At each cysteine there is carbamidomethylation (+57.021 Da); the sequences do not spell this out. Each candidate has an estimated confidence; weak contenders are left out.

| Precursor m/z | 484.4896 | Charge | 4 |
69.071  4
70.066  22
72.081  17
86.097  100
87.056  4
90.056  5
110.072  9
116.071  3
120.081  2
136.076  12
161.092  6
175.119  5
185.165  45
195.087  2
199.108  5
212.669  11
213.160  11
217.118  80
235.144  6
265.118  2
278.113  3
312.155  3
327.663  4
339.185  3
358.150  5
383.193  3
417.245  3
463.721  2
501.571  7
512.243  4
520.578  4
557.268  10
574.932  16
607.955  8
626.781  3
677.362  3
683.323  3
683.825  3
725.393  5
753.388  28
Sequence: IVYGHLDNPHEQDIER
Match confidence: high, 99%
Modified residues: none
Mass error: +0.5 ppm
Bond coverage: 10 of 15
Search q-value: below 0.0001
From protein: Aconitate hydratase, mitochondrial (CNAG_01137, J9VL89)
Protein positions: 74-89
Taxon: Cryptococcus neoformans
Precursor neutral mass: 1933.929 Da
Residues whose order the peaks leave open: D7-N8, H10-D13, I14-E15
Interpreted peaks: y1 = 175.119, y3 = 417.245, y7++ = 463.721, y8++ = 512.243, y10++ = 626.781, y11++ = 683.323, y12+++ = 501.571, y13+++ = 520.578, y14+++ = 574.932, y15+++ = 607.955, b2 = 213.160, a2 = 185.165, GH internal = 195.087, YGH internal = 358.150, immonium P = 70.066, immonium V = 72.081, immonium L/I = 86.097, immonium N = 87.056, immonium H = 110.072, immonium Y = 136.076, y11++ 13C = 683.825

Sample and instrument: Sample organism: Cryptococcus neoformans VNI. The sample: strain: clinical isolate 2807 (VNI); material: cytoplasmic protein extract of yeast cells; medium: minimal medium. Digestion: trypsin. The data come from Q Exactive HF.